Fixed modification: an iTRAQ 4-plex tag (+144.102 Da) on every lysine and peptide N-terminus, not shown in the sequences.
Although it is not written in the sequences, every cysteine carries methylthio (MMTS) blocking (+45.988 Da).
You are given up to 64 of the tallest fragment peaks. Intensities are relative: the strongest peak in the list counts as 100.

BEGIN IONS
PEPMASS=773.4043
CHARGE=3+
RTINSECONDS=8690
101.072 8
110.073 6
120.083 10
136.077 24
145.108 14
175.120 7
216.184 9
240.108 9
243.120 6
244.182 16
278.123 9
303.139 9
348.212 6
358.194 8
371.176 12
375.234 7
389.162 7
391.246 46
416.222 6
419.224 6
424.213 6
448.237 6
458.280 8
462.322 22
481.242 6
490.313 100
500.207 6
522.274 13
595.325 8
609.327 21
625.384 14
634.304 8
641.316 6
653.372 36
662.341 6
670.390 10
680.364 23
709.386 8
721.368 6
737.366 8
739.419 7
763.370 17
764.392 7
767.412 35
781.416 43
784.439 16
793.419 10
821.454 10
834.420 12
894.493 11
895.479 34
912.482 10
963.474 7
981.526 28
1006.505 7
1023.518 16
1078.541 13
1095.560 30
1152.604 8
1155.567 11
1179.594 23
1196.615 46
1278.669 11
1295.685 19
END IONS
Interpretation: VFVYNQQVTNSLTASFLSR (confidence 99%)
Modified residues: only the fixed ones
Formula: C102[13C]3H164N27[15N]O31
Theoretical neutral mass: 2317.2188 Da
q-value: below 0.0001
Protein: Cation ABC transporter substrate-binding protein (DN052_04645, A0A2W1K7A2)
Protein positions: 246-264
Species: Acidithiobacillus ferrooxidans
Neutral mass: 2317.191 Da
Annotated peaks: Imm-F = 120.083, Imm-Y = 136.077, tag ion = 145.108, y1 = 175.120, a1 = 216.184, b1 = 244.182, y3 = 375.234, b2 = 391.246, ASFL internal = 419.224, a3 = 462.322, b3 = 490.313, y5 = 609.327, b4 = 653.372, y6 = 680.364, a5 = 739.419, y7-NH3 = 764.392, b5 = 767.412, y7 = 781.416, y8 = 894.493, b6 = 895.479, y9 = 981.526, b7-NH3 = 1006.505, b7 = 1023.518, y10-NH3 = 1078.541, y10 = 1095.560, y11-NH3 = 1179.594, y11 = 1196.615, y12-NH3 = 1278.669, y12 = 1295.685

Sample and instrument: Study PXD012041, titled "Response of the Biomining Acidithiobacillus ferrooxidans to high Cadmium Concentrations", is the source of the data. The sample material stems from Acidithiobacillus ferrooxidans ATCC 53993. Recorded for this sample: strain: ATCC 53993; material: cells; itraq mix: control (114), adapted to 100 mM CdSO4 (115), 60 min shock in 75 mM CdSO4 (116). Digestion enzyme: trypsin. Instrument: TripleTOF 5600.